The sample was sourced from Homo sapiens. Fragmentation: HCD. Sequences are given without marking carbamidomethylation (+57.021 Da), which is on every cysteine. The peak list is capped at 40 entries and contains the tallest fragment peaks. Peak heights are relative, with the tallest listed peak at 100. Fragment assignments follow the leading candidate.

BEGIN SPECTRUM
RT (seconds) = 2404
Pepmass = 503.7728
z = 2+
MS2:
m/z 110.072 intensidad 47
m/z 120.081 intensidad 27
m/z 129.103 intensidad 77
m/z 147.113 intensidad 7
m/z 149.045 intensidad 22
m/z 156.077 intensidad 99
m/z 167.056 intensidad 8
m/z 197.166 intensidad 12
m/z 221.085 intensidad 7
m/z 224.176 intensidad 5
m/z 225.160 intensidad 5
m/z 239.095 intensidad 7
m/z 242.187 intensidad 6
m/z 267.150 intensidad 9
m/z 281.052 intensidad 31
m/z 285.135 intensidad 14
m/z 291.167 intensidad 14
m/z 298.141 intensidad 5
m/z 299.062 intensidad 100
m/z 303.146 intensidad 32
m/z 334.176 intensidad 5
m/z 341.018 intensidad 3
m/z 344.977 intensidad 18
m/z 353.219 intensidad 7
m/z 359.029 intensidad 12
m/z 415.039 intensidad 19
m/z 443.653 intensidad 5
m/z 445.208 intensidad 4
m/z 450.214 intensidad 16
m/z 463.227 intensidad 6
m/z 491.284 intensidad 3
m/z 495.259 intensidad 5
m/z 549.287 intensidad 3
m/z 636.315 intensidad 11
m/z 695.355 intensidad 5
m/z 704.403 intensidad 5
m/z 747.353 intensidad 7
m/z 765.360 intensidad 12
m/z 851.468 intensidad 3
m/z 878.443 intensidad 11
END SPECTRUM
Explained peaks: 110.072 imm H | 120.081 imm F | 156.077 y1 | 224.176 b2-H2O | 225.160 b2-NH3 | 242.187 b2 | 285.135 y2-H2O | 303.146 y2 | 334.176 int SVF | 353.219 b3-H2O | 450.214 y3 | 495.259 precursor-NH3^2+ | 549.287 y4 | 636.315 y5 | 704.403 b6 | 747.353 y6-H2O | 765.360 y6 | 851.468 b7 | 878.443 y7
Proposed sequence: KLESVFFH - 0.99
Modified residues: none
Cleavages seen: 7 of 7
Protein's organism: Homo sapiens
Residues the ladder does not order: none